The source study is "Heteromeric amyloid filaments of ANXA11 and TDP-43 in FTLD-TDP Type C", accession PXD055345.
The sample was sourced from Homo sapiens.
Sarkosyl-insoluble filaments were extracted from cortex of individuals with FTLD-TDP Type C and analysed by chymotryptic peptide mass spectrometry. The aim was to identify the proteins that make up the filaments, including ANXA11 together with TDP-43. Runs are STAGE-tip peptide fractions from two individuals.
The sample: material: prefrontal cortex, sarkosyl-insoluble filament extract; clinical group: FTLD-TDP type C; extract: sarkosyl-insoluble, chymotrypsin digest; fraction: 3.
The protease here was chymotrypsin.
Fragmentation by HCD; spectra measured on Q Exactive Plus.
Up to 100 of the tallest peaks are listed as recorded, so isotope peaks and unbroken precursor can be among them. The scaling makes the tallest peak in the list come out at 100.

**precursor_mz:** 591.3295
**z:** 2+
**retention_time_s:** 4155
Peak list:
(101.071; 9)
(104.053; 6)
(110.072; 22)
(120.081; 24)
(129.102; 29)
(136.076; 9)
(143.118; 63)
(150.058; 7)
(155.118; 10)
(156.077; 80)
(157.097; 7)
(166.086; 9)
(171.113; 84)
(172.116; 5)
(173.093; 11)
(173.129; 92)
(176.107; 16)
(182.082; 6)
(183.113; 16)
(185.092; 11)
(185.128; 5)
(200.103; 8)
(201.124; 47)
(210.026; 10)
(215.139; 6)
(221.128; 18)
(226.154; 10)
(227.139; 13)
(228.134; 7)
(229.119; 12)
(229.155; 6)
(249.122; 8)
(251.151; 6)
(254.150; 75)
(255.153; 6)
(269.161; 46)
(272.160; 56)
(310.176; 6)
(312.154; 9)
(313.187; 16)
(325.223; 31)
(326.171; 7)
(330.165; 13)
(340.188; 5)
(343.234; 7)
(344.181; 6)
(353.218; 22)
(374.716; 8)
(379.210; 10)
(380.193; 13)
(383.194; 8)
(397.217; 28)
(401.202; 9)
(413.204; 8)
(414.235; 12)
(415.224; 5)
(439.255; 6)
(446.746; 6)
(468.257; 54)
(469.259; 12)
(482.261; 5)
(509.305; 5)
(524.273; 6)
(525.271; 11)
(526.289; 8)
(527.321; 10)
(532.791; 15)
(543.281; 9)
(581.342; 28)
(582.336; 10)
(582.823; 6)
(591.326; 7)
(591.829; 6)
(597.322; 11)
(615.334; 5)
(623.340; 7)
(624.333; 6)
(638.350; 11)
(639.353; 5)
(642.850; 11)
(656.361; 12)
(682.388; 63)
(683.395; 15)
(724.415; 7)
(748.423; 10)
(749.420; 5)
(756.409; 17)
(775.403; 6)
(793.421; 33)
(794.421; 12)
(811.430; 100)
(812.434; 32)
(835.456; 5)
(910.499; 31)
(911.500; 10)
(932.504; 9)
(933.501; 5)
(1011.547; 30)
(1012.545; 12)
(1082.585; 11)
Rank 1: VATVETLAQLH (0.99)
Mods: none | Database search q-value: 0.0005 | From protein: Acyl-CoA dehydrogenase family member 11 (ACAD11, Q709F0) | Protein positions: 147-157 | Organism: Homo sapiens | Termini: one end was not made by the enzyme | Stretches of unproven order: none
Peak labels:
  156.077 y(1)
  269.161 y(2)
  397.217 y(3)
  468.257 y(4)
  581.342 y(5)
  682.388 y(6)
  811.430 y(7)
  910.499 y(8)
  1011.547 y(9)
  1082.585 y(10)
  171.113 b(2)
  272.160 b(3)
  251.151 y(2)-H2O
  379.210 y(3)-H2O
  380.193 y(3)-NH3
  793.421 y(7)-H2O
  446.746 y(8)-H2O^2
  532.791 y(10)-H2O^2
  254.150 b(3)-H2O
  353.218 b(4)-H2O
  482.261 b(5)-H2O
  143.118 a(2)
  591.326 parent^2
  173.093 int AT
  173.129 int TV-CO
  183.113 int TV-H2O
  185.128 int LA
  200.103 int AQ
  201.124 int TV
  215.139 int TL
  229.119 int VE
  312.154 int TVE-H2O
  313.187 int LAQ
  326.171 int ETL-H2O
  330.165 int TVE
  344.181 int ETL
  401.202 int ATVE
  414.235 int TLAQ
  101.071 imm Q
  110.072 imm H
  172.116 b(2) 13C
  255.153 b(3)-H2O 13C
  469.259 y(4) 13C
  591.829 parent^2 13C
  683.395 y(6) 13C
  794.421 y(7)-H2O 13C
  812.434 y(7) 13C
  911.500 y(8) 13C
  1012.545 y(9) 13C